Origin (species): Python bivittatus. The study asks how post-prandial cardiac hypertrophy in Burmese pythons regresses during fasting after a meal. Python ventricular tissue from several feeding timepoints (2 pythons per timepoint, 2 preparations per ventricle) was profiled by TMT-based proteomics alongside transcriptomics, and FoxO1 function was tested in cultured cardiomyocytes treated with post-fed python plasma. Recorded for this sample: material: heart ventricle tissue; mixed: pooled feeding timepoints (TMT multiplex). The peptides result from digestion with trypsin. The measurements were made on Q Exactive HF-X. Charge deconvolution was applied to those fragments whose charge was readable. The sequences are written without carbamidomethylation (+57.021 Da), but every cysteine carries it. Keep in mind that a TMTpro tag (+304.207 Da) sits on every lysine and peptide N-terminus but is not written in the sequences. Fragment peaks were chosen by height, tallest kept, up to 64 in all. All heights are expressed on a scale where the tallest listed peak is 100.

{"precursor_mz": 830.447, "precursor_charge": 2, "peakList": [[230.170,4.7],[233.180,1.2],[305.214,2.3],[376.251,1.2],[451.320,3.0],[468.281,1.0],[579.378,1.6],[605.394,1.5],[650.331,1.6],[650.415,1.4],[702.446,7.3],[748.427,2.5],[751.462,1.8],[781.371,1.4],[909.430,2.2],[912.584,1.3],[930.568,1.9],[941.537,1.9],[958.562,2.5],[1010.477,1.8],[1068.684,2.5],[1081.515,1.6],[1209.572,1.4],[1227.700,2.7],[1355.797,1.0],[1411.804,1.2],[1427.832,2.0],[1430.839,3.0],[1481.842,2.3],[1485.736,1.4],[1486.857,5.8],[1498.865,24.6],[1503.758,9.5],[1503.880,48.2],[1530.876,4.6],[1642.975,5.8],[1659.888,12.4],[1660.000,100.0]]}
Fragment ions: 451.320: y1 +K, 579.378: y2 +Q, 650.415: y3 +A, 751.462: y4 +T, 650.331: b3 +SEE, 781.371: b4 +M, 909.430: b5 +Q, 1010.477: b6 +T, 1081.515: b7 +A, 1209.572: b8 +Q, 1659.888: precursor, 305.214: intact tag
Rank 1: SEEMQTAQK, fairly high, 90%
Matched intensity: 12%
Bond coverage: 6 of 8
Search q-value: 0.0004
Protein: Plectin isoform X1 (LOC103048428, A0A9F3QTW4)
Location: 2473-2481
Residues whose order the peaks leave open: S1-E3